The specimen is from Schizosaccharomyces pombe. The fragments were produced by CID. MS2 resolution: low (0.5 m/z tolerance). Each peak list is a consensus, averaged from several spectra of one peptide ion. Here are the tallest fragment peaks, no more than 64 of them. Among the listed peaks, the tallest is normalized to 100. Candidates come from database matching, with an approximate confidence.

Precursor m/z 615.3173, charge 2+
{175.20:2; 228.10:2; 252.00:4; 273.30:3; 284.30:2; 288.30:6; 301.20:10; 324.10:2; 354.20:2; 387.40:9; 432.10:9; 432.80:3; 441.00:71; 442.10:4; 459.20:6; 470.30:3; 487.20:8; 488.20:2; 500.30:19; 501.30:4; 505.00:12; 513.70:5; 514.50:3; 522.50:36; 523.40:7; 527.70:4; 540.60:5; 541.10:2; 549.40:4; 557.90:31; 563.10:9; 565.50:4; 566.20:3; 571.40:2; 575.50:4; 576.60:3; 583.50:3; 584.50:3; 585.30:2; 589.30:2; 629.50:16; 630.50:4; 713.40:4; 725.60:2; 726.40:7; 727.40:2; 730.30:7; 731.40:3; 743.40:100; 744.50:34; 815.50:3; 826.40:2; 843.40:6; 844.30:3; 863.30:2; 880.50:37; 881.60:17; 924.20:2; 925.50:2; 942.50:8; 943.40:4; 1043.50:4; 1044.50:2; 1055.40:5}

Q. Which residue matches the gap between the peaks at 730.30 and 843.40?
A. Between the peaks lies a gap of 113.10, matching leucine or isoleucine (L/I), for which the residue mass is 113.08.

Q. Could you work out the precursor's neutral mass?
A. Taking the proton mass 1.00728 off the m/z and then multiplying by 2 gives 1228.620 Da.

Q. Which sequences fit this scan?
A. DAYHNELVIR
P(correct): 99%

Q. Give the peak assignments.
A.
m/z 175.20: y1+
m/z 288.30: y2+
m/z 301.20: b5++
m/z 387.40: y3+
m/z 432.10: y7-H2O++
m/z 441.00: y7++
m/z 459.20: a4+
m/z 487.20: b4+
m/z 488.20: b4+ isotope
m/z 500.30: y4+
m/z 501.30: y4+ isotope
m/z 522.50: y8++
m/z 557.90: y9++
m/z 629.50: y5+
m/z 630.50: y5+ isotope
m/z 713.40: b6-NH3+
m/z 726.40: y6-NH3+
m/z 727.40: y6-NH3+ isotope
m/z 730.30: b6+
m/z 731.40: b6+ isotope
m/z 743.40: y6+
m/z 744.50: y6+ isotope
m/z 826.40: b7-NH3+
m/z 843.40: b7+
m/z 844.30: b7+ isotope
m/z 880.50: y7+
m/z 881.60: y7+ isotope
m/z 925.50: b8-NH3+
m/z 942.50: b8+
m/z 943.40: b8+ isotope
m/z 1043.50: y8+
m/z 1044.50: y8+ isotope
m/z 1055.40: b9+

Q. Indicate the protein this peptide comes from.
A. Glucose-6-phosphate 1-dehydrogenase (zwf1, O00091), residues 364 to 373.

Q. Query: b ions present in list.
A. b4, b5, b6, b7, b8 and b9.

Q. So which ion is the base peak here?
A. m/z 743.40 is identified as y6+, representing the last 6 residues (NELVIR), charge 1+.

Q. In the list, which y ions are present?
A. y1, y2, y3, y4, y5, y6, y7, y8 and y9.